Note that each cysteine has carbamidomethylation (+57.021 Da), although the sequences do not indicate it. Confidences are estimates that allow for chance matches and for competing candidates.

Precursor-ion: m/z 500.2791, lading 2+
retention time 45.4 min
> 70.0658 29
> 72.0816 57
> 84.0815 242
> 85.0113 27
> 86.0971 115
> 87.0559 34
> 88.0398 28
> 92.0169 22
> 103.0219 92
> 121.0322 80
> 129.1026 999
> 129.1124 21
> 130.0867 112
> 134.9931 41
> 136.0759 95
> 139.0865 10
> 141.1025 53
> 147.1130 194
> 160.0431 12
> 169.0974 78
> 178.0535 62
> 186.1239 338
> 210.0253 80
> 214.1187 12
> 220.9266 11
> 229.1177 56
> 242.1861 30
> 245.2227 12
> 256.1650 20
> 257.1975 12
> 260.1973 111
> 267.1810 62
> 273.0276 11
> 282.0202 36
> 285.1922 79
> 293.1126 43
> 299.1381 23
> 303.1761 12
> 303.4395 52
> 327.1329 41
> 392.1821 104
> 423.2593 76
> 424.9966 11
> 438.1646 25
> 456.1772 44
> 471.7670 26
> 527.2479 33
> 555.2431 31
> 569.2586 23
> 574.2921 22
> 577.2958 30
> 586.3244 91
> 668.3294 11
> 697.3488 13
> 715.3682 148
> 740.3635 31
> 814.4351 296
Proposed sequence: GKVEYYLK - confident
Modified residues: none; Calculated monoisotopic mass: 998.5437 Da; Matched intensity: 81%; Backbone bonds with an ion: 7 of 7; From protein: Heterochromatin protein 1 (HP1A, P29227); Neutral mass: 998.544 Da; Residues the ladder does not order: none
Identified fragments: 147.11 y(1) +K | 260.20 y(2) +L | 423.26 y(3) +Y | 586.32 y(4) +Y | 715.37 y(5) +E | 814.44 y(6) +V | 471.77 y(7)²⁺ +K | 186.12 b(2) +GK | 285.19 b(3) +V | 577.30 b(5) +EY | 740.36 b(6) +Y | 129.10 y(1)-H2O | 130.09 y(1)-NH3 | 242.19 y(2)-H2O | 169.10 b(2)-NH3 | 267.18 b(3)-H2O | 257.20 a(3) | 229.12 internal VE | 293.11 internal EY | 299.14 internal YY-CO | 327.13 internal YY | 392.18 internal VEY | 438.16 internal EYY-H2O | 456.18 internal EYY | 555.24 internal VEYY | 569.26 internal EYYL | 72.08 imm. V | 84.08 imm. K-NH3 | 86.10 imm. L/I | 136.08 imm. Y

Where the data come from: Sample origin: Drosophila virilis. Recorded for this sample: treatment: FLAG-only control pull-down; extract: anti-FLAG affinity purification, on-bead tryptic digest. Proteins were subjected to digestion with trypsin. Note that the data were acquired on Q Exactive HF with HCD fragmentation.